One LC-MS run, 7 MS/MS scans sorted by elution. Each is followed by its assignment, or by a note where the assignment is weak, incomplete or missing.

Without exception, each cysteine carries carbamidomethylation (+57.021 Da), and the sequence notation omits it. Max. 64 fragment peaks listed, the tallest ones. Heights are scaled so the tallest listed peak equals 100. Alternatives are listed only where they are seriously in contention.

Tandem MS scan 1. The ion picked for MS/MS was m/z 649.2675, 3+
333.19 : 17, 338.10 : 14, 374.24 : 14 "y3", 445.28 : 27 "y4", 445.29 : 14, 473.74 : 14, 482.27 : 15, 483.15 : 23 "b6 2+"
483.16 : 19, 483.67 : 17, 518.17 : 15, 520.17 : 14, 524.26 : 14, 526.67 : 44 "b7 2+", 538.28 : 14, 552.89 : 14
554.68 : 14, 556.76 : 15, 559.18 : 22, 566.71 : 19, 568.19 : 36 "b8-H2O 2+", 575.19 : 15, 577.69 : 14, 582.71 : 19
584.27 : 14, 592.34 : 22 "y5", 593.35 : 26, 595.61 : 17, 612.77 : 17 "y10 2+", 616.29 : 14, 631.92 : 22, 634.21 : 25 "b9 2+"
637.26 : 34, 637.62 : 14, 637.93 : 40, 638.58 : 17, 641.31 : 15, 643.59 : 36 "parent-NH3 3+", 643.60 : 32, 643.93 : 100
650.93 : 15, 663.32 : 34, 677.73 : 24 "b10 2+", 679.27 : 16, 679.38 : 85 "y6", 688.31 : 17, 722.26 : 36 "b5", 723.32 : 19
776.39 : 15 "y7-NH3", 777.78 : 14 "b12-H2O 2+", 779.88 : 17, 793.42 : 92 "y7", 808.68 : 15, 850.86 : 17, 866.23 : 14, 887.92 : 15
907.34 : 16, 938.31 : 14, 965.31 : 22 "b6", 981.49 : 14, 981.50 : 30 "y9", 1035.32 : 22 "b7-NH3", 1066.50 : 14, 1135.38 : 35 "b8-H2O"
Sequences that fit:
1) VY[+79.9663]HNQY[+79.9663]STNSFALNK	0.99
Mods: phosphorylation on Y2 and phosphorylation on Y6 | Theoretical neutral mass: 1944.7809 Da | Stretches of unproven order: V1-Q5, L13-K15

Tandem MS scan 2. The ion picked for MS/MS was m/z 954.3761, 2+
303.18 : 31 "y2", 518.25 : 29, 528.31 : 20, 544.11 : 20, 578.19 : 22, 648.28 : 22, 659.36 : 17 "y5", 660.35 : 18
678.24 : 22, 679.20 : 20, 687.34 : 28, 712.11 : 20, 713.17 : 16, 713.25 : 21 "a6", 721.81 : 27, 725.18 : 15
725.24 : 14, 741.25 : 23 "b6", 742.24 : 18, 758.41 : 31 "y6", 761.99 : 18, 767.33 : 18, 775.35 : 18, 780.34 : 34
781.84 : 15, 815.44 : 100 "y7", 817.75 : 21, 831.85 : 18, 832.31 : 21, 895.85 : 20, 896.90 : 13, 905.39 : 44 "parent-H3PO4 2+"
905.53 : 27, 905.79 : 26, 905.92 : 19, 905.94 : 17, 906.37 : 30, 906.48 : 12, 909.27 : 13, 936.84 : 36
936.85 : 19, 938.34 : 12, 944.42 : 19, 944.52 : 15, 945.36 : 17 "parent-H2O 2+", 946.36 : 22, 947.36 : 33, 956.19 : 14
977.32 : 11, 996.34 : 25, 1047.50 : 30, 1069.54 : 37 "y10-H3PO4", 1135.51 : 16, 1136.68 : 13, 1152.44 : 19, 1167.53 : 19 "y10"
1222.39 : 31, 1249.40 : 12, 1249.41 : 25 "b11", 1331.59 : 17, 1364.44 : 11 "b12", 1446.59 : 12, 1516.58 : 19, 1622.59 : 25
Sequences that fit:
1) DMESDYS[+79.9663]GQGVDQLQR	0.90
Mods: phosphorylation on S7 | Theoretical neutral mass: 1906.7404 Da | Stretches of unproven order: D1-Y6, S7-Q9, Q13-L14, Q15-R16

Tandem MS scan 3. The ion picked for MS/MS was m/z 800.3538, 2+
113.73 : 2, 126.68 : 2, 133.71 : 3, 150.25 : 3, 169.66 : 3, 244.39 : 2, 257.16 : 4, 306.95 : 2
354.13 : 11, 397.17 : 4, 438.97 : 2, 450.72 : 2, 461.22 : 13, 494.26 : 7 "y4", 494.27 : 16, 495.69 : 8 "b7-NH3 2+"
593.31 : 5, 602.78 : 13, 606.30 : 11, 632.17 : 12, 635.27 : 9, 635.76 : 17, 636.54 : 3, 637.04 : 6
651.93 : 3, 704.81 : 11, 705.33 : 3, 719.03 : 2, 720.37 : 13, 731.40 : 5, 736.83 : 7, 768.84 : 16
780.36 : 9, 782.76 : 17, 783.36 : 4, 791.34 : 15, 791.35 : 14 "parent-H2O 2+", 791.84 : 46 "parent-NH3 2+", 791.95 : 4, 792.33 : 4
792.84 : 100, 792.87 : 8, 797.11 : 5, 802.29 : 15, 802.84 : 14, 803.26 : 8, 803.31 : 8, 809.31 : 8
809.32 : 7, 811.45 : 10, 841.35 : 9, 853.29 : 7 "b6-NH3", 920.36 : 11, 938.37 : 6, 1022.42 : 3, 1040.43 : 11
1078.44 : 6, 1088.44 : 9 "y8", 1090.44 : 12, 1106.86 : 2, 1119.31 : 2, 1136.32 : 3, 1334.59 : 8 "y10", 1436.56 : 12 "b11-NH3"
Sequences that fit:
1) QHFVY[+79.9663]DHVFAEK	0.90
Mods: phosphorylation on Y5 | Theoretical neutral mass: 1598.6919 Da | Stretches of unproven order: Q1-H2, F3-V4, Y5-V8, F9-K12

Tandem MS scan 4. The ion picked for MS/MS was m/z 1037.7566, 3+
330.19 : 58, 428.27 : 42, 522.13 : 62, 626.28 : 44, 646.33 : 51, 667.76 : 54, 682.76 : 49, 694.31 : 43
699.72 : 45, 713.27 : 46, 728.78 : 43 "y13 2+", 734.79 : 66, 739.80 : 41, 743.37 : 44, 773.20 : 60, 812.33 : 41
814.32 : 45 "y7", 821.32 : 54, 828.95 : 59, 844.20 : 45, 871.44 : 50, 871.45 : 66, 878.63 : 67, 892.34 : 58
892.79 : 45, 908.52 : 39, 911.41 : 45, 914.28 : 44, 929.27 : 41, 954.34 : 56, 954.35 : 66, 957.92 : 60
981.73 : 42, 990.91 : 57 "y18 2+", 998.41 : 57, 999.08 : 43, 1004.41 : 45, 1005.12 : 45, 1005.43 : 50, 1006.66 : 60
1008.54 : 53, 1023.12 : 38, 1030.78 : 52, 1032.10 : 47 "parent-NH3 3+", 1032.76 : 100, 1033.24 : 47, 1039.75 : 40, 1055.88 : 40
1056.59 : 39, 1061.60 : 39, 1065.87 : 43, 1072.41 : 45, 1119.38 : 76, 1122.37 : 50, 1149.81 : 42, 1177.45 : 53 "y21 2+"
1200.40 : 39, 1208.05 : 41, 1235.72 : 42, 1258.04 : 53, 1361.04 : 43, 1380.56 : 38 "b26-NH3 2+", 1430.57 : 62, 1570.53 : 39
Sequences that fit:
1) LWAQDGSEDEPPKDSDGEDPET[+79.9663]AAVGCR	0.50
2) LWAQDGSEDEPPKDS[+79.9663]DGEDPETAAVGCR	0.05
Localization is not certain.

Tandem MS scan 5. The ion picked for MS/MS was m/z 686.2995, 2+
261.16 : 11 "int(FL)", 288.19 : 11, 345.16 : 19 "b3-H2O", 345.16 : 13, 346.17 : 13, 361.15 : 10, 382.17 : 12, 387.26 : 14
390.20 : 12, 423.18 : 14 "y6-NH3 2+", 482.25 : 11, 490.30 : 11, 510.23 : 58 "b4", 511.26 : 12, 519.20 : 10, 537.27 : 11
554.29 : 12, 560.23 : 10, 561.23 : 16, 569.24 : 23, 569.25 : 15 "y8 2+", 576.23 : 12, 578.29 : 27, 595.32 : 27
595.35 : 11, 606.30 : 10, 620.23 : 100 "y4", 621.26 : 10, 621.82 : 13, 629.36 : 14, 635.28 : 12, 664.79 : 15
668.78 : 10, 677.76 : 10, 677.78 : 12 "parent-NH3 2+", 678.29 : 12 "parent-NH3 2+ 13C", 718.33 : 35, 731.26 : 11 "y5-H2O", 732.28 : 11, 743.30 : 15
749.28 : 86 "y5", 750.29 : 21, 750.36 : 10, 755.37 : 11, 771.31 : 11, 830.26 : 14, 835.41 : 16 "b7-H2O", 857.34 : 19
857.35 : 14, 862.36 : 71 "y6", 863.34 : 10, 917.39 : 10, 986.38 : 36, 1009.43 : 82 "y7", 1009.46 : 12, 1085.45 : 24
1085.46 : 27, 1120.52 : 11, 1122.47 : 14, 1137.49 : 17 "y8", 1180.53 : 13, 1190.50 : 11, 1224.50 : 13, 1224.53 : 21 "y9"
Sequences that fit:
1) FSQFLETEY[+79.9663]K	0.99
Mods: phosphorylation on Y9 | Theoretical neutral mass: 1370.5795 Da | Stretches of unproven order: T7-K10

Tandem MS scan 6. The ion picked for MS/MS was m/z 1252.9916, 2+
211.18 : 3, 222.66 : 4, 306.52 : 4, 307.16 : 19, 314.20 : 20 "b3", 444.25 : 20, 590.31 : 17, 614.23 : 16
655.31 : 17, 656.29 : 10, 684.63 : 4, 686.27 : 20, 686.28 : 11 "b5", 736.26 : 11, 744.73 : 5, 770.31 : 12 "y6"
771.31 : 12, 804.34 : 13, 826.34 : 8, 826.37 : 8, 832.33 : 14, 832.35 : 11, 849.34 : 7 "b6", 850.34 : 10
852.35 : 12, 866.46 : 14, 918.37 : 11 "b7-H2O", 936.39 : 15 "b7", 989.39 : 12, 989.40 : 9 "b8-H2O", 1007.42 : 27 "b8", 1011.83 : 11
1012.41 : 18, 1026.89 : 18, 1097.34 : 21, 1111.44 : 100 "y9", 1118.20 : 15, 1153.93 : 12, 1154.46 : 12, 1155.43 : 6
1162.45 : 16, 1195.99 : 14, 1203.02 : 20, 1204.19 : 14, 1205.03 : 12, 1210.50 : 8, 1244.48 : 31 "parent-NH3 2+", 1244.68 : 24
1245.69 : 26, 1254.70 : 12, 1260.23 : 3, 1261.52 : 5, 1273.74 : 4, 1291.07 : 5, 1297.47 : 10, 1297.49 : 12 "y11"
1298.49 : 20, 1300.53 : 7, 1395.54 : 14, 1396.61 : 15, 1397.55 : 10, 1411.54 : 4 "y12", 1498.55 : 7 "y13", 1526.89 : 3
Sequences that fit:
1) TVIEY[+79.9663]YSASNGEPDEDAYDMR	0.80
2) TVIEYY[+79.9663]SASNGEPDEDAYDMR	0.05
Localization is not certain.

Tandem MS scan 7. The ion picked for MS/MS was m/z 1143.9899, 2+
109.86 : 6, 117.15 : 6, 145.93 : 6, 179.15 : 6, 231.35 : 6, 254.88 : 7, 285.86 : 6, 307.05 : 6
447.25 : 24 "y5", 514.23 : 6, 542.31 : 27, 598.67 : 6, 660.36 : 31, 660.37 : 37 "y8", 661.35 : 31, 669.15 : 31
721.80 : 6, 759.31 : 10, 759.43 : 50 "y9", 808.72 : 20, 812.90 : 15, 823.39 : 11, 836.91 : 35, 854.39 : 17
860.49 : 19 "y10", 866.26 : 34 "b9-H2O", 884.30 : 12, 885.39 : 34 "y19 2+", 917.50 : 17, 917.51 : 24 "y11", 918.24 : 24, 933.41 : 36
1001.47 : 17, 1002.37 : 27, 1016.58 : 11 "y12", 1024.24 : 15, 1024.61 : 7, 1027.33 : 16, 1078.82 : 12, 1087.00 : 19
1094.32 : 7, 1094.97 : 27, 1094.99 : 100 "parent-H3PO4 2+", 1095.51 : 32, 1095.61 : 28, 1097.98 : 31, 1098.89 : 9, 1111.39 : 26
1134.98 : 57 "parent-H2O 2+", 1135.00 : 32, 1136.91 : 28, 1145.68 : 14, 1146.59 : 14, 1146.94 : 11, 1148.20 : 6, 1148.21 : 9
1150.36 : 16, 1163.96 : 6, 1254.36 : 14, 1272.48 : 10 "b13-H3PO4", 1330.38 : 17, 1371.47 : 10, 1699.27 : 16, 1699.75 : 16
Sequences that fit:
1) GDSEEAS[+79.9663]GAEEEVGTVAAAATAGK	0.60
2) GDS[+79.9663]EEASGAEEEVGTVAAAATAGK	0.30
Localization is not certain.

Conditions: Sample origin: Homo sapiens. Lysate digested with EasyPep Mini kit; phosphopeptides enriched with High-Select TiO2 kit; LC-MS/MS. Protein digestion was performed with trypsin.